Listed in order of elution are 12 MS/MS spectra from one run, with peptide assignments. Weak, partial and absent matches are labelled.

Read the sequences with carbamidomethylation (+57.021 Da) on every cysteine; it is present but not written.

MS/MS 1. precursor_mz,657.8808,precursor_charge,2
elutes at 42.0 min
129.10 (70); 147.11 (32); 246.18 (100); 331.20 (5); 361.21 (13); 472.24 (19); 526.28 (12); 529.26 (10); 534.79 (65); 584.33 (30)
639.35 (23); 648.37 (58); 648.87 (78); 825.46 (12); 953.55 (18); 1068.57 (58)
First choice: QLREQGLKDVK at M+1
Conf.: 85%
Other possibilities: none close
What each peak is:
y1-H2O 129.10
y1 147.11
y2 246.18
y3 361.21
b9-NH3^2 526.28
b9^2 534.79
b10^2 584.33
parent-H2O^2 648.37
parent-NH3^2 648.87
b7 825.46
b8 953.55
b9 1068.57

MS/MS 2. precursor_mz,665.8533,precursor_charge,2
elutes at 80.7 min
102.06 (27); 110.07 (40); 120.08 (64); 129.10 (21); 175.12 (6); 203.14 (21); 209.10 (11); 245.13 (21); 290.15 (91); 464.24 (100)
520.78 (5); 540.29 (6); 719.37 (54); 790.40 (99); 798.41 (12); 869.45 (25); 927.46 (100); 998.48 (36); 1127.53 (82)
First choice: AAFIHASEISQR at M+1
Conf.: 90%
Other possibilities: none close
What each peak is:
imm. E 102.06
imm. H 110.07
imm. F 120.08
y1 175.12
internal-HA 209.10
b3 290.15
y8^2 464.24
y9^2 520.78
b5 540.29
y6 719.37
y7 790.40
y8 927.46

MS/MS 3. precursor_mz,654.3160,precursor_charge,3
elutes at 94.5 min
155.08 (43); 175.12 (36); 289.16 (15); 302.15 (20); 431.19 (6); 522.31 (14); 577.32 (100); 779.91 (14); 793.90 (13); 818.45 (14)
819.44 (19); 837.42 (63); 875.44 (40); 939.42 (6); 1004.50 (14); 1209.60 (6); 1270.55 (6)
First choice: DTLSEHGQAMAELPAHPR at M+1
Conf.: 75%
Other possibilities: ESLSEHGQAMAELPAHPR at M+1 - 10%
More than one sequence is compatible with the scan.
What each peak is, taking the likeliest candidate:
y1 175.12
y5^2 289.16
y5 577.32
y7 819.44
b9 939.42
y9-NH3 1004.50
b12 1270.55

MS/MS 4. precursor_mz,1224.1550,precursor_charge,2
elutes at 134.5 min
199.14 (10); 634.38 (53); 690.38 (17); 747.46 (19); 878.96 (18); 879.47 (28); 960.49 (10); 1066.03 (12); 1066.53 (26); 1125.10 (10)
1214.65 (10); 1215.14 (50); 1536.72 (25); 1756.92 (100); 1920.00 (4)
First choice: VVITNYPEGQVEQLELPRHPK at M+1
Conf.: 90%
Other possibilities: none close
What each peak is:
b2 199.14
y5 634.38
b6 690.38
y6 747.46
y15^2 878.96
y15^2+i 879.47
y16^2 960.49
parent-H2O^2 1214.65
parent-NH3^2 1215.14
y15 1756.92
y16 1920.00

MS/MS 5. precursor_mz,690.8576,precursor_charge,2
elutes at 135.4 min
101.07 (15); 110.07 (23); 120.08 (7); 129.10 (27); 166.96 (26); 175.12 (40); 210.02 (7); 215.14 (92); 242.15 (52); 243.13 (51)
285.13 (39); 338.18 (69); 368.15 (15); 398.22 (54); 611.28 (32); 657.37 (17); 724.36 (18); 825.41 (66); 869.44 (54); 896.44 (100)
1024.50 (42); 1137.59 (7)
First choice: EILQATLSADYR at M+1
Conf.: 90%
Other possibilities: none close
What each peak is:
imm. Q 101.07
y1 175.12
a2 215.14
internal-LQ 242.15
b2 243.13
y2 338.18
y5 611.28
y6 724.36
y7 825.41
y8 896.44
y9 1024.50
y10 1137.59

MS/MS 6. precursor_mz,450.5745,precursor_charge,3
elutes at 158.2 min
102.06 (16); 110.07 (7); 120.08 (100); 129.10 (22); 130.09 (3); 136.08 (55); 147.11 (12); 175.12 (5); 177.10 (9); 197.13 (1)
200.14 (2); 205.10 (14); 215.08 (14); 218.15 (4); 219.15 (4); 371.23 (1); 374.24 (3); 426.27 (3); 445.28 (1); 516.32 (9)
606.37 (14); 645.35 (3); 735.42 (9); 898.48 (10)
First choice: FGFVYEGVFRK at M+1
Conf.: 99%
Other possibilities: none close
What each peak is:
imm. E 102.06
imm. F 120.08
y1-H2O 129.10
y1-NH3 130.09
imm. Y 136.08
y1 147.11
a2 177.10
b2 205.10
y5 606.37
y6 735.42
y7 898.48

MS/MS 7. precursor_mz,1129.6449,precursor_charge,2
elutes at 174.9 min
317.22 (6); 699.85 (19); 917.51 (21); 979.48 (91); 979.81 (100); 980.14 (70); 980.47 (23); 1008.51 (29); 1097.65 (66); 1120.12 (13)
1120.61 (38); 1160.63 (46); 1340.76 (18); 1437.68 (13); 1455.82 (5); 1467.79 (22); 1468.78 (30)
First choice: KIVSFNLDKDPVAEGTLLGIK at M+1
Conf.: 60%
Other possibilities: none close
What each peak is:
y3 317.22
b8 917.51
y11 1097.65
parent-H2O^2 1120.12
parent-NH3^2 1120.61
b10 1160.63
y13 1340.76
y14 1455.82

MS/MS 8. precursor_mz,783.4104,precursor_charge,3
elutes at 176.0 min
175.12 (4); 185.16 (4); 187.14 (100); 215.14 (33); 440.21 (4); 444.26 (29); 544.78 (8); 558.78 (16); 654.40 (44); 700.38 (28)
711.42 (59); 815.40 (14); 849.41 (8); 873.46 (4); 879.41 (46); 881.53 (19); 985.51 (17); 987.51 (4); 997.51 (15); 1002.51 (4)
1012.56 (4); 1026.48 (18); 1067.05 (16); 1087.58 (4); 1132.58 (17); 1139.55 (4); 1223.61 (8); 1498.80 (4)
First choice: TIMASHAHPGLVFGIDGPWGVGK at M+1
Conf.: 90%
Other possibilities: none close
What each peak is:
a2 187.14
b2 215.14
b11^2 558.78
y7 700.38
y8 815.40
b8 849.41
y10 985.51
y21^2 1067.05
y11 1132.58
y15 1498.80

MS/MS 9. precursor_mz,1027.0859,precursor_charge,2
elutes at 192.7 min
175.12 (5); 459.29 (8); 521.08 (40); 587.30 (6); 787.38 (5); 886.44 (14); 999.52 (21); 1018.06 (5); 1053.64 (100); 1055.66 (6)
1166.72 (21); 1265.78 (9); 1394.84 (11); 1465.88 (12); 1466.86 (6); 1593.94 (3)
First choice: KVACGAAEVIPLVAVTNLAR at M+1
Conf.: 90%
Other possibilities: none close
What each peak is:
y1 175.12
b6 587.30
b8 787.38
b9 886.44
b10 999.52
parent-NH3^2 1018.06
y10 1053.64
y11 1166.72
y12 1265.78
y13 1394.84
y14 1465.88
y16 1593.94

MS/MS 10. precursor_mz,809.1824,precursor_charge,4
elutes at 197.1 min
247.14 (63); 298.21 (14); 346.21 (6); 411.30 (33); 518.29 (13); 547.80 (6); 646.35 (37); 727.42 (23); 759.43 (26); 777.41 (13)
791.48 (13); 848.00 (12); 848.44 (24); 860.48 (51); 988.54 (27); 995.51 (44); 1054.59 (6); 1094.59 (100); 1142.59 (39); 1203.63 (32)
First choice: VFVEPSQFYPKPQPTAVISQQTLQEITR at M+2
Conf.: 90%
Other possibilities: none close
What each peak is:
b2 247.14
b3 346.21
y4 518.29
y5 646.35
y6 759.43
y7 860.48
y8 988.54
y10 1203.63

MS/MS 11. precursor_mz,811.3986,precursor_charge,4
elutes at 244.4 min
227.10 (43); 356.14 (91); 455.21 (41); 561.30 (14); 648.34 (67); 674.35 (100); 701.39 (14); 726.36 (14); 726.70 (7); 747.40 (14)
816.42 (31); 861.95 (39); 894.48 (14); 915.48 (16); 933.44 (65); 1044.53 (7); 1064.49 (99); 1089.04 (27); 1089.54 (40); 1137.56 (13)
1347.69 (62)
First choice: HFYLSIDGMPEEVVFEPLNEFVSGGGSKR at M+2
Conf.: 80%
Other possibilities: HFYLSIDGMPEEVVFEPLNEFVGGGSSKR at M+2 - 10%
More than one sequence is compatible with the scan.
What each peak is, taking the likeliest candidate:
internal-PE 227.10
internal-PEE 356.14
internal-PEEV 455.21
y6 561.30
y7 648.34
y13^2 674.35
y20^3 726.36
y8 747.40
y16^2 861.95
y9 894.48
b8 933.44
b9 1064.49
y20^2 1089.04
y20^2+i 1089.54
y11 1137.56
y13 1347.69

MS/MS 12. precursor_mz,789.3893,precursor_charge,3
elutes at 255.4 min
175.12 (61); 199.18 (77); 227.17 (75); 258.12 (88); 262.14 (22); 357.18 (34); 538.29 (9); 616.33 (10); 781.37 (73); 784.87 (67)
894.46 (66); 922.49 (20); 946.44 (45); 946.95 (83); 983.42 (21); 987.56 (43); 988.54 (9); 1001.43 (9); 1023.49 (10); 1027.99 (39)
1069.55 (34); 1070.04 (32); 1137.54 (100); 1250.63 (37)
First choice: WAVAAGEDNSLLNEINEYLDK at M+2
Conf.: 90%
Other possibilities: none close
What each peak is:
internal-LL-CO 199.18
internal-LL 227.17
b2 258.12
y2 262.14
y4 538.29
y6 781.37
y7 894.46
b10-H2O 983.42
b10 1001.43
y8 1023.49
y9 1137.54
y10 1250.63

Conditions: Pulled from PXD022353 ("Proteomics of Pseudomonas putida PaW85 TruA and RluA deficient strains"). Sampled organism(s): Pseudomonas putida KT2440. The digesting enzyme was trypsin. The mass spectrometer used for acquisition was LTQ Orbitrap XL.